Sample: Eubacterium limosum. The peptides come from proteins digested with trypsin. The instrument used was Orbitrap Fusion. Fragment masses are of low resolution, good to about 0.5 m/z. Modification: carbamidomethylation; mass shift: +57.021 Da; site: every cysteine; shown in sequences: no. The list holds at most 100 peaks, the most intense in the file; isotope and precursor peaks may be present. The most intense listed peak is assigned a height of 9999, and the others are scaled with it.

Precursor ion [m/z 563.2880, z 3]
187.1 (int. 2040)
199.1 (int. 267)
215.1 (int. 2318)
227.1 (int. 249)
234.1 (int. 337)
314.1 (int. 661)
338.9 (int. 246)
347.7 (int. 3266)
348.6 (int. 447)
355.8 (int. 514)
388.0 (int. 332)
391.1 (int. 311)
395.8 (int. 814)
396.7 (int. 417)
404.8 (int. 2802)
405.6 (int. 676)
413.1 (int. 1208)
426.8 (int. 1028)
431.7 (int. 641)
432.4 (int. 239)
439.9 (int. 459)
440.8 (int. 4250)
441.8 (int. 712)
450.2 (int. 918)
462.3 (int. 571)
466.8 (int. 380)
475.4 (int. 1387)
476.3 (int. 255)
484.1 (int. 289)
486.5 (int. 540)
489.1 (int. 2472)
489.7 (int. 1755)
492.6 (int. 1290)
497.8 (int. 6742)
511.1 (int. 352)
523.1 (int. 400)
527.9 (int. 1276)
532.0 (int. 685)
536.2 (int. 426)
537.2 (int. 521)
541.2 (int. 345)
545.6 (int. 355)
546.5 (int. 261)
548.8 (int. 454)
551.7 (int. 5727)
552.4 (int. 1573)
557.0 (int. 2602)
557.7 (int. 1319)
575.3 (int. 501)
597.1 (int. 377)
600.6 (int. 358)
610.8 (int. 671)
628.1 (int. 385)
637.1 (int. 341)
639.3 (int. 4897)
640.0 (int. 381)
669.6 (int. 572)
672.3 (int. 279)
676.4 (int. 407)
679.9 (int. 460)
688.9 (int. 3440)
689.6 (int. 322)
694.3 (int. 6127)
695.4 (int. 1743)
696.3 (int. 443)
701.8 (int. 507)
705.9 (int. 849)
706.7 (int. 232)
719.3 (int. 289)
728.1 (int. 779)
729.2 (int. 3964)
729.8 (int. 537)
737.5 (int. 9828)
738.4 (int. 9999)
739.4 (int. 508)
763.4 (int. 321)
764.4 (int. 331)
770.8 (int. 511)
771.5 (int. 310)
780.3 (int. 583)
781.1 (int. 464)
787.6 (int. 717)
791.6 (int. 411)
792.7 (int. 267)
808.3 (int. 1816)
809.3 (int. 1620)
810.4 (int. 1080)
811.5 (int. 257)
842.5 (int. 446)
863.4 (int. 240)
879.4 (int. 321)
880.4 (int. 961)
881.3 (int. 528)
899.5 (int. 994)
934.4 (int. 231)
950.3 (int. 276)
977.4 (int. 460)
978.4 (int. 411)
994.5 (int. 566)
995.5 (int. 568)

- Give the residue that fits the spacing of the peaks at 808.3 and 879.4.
  Delta = 71.1; match: alanine (A) (residue mass 71.0).

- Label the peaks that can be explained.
  738.4 b7+, 737.5 y14++, 497.8 b10++, 694.3 y6+, 639.3 a6+, 440.8 b9++, 347.7 y6++, 215.1 b2+, 187.1 a2+, 808.3 y7+, 695.4 y6+ iso1, 880.4 b9+, 994.5 b10+, 881.3 b9+ iso1, 739.4 b7+ iso1, 701.8 y13++, 536.2 b5-H2O+, 234.1 y2+, 879.4 y8+

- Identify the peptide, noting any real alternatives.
  DVAMHIAAANPTYVSK 99%

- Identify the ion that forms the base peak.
  Peak at m/z 738.4, assigned b7+: the first 7 residues (DVAMHIA), charge 1+.

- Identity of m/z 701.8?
  m/z 701.8 is y13++: the last 13 residues (MHIAAANPTYVSK), charge 2+.

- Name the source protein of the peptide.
  Elongation factor Ts (tsf, A0AAC9QXP3), residues 94 to 109.

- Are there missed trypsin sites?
  Zero missed sites.